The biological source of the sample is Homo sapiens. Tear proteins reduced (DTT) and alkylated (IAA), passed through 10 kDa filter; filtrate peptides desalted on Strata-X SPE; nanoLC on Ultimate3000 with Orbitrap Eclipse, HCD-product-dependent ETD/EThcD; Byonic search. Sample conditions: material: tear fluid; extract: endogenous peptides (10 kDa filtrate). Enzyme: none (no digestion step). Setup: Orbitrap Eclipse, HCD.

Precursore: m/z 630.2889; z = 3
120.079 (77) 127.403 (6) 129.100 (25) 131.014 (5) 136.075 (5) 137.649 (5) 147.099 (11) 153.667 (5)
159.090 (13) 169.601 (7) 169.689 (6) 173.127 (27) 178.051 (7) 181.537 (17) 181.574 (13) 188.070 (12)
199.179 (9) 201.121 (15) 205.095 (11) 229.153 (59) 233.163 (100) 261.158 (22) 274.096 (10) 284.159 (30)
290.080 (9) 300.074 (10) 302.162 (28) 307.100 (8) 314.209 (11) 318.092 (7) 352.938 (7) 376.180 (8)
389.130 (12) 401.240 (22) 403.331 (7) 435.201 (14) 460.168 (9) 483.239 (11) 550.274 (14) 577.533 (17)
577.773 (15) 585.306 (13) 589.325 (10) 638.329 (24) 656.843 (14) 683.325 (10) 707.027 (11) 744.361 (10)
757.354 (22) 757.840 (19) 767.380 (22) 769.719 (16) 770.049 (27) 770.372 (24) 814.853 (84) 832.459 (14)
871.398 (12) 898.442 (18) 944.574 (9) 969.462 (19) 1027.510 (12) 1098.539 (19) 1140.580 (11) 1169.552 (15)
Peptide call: FIDSDAAAEAMGKFKQC(cam)
Probability: 99%
Other contenders: none in contention
Mods: carbamidomethylation on C17; Precursor error: -2.5 ppm; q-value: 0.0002; Species: Homo sapiens; Neutral mass: 1887.845 Da; Residues the ladder does not order: S4-A7, A8-E9, G12-F14, K15-C17
Explained peaks: 120.079 is imm F, 233.163 is a2, 261.158 is b2, 290.080 is y2-NH3, 318.092 is DSD internal, 376.180 is b3, 389.130 is DSDA internal, 435.201 is y3, 757.354 is y14^2+, 767.380 is y6, 814.853 is y15^2+, 871.398 is y16^2+, 898.442 is y7, 969.462 is y8, 1169.552 is y10